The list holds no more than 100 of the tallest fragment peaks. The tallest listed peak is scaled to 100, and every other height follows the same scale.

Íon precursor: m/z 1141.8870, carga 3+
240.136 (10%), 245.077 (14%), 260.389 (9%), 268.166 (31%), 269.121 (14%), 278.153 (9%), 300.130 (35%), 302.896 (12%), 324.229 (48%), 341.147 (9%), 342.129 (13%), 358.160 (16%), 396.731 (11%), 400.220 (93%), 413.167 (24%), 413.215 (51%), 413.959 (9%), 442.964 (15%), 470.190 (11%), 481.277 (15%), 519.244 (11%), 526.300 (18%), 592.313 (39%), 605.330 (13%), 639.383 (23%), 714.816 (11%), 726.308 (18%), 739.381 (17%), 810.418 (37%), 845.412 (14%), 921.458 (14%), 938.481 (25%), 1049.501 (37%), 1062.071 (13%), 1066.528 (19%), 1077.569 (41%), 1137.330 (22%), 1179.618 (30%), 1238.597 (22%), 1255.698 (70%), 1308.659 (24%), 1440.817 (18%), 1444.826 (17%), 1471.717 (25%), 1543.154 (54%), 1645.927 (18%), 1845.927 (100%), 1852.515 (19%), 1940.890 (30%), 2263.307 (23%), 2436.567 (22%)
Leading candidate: NANIIILDEASAAADPENEYEIQQAFSNLMK selected as M+1
Confidence: 90%
Other possibilities: n/a
Modifications: none; Neutral mass: 3422.639 Da (M+1 peak); Residues whose order the peaks leave open: N1-N3, L7-D15, P16-E19, S27-L29, M30-K31
What each peak is: 278.153 [y2], 300.130 [b3], 341.147 [int(PEN)], 342.129 [int(DPE)], 358.160 [int(LDE)], 413.167 [int(ADPE)], 413.215 [b4], 470.190 [int(PENE)], 526.300 [b5], 592.313 [y5], 639.383 [b6], 739.381 [y6], 810.418 [y7], 921.458 [y8-NH3], 938.481 [y8], 1049.501 [y9-NH3], 1066.528 [y9], 1179.618 [y10], 1308.659 [y11], 1471.717 [y12], 1940.890 [y16]

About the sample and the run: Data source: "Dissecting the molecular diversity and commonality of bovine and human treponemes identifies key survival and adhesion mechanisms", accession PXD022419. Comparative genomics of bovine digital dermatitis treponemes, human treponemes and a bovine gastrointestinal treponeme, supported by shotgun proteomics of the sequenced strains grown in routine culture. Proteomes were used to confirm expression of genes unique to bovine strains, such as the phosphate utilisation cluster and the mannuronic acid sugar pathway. Experimental condition: organism: Treponema phagedenis; material: cell pellet. The digesting enzyme was trypsin. Spectra were acquired on Q Exactive.